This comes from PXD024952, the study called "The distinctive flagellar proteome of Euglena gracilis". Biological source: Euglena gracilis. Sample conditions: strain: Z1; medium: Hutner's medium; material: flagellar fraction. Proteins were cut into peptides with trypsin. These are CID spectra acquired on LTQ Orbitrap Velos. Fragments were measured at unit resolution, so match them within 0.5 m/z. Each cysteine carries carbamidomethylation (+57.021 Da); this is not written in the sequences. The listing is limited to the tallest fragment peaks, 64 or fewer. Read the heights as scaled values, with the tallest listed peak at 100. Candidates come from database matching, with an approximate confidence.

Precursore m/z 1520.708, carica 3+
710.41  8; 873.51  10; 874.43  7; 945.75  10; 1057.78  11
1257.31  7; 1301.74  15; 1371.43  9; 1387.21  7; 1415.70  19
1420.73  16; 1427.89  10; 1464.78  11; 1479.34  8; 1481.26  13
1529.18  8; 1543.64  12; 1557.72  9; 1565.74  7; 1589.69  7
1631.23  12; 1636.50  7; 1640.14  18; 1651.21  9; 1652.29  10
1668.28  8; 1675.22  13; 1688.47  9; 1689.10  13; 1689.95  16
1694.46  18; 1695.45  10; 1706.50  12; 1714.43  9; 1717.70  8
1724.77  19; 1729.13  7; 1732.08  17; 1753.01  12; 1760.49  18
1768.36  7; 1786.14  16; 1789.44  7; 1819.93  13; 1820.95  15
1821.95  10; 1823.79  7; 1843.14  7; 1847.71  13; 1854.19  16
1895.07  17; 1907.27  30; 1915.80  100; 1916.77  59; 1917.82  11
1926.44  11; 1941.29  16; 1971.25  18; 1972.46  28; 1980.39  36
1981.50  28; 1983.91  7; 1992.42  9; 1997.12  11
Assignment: VSDTVVEPYNTTLSVHQLVEN[Deamidated]ADEVMCIDNEALYDICFR (40%); or VSDTVVEPYN[Deamidated]TTLSVHQLVENADEVMCIDNEALYDICFR (25%); or VSDTVVEPYNTTLSVHQ[Deamidated]LVENADEVMCIDNEALYDICFR (10%); or VSDTVVEPYNTTLSVHQLVENADEVMCIDN[Deamidated]EALYDICFR (5%)
These differ only in where the modification sits.
Measured neutral mass: 4559.102 Da
Peaks accounted for (top candidate):
m/z 710.41: y5
m/z 873.51: y6
m/z 1057.78: y8
m/z 1415.70: y11
m/z 1819.93: y14
m/z 1729.13: y29++
m/z 1786.14: y30++
m/z 1915.80: y32++
m/z 1980.39: y33++
m/z 1420.73: y36+++
m/z 1257.31: b23++
m/z 1371.43: b25++
m/z 1631.23: b29++
m/z 1907.27: y32-H2O++
m/z 1427.89: b26-H2O++
m/z 1843.14: a17
m/z 1820.95: y14 isotope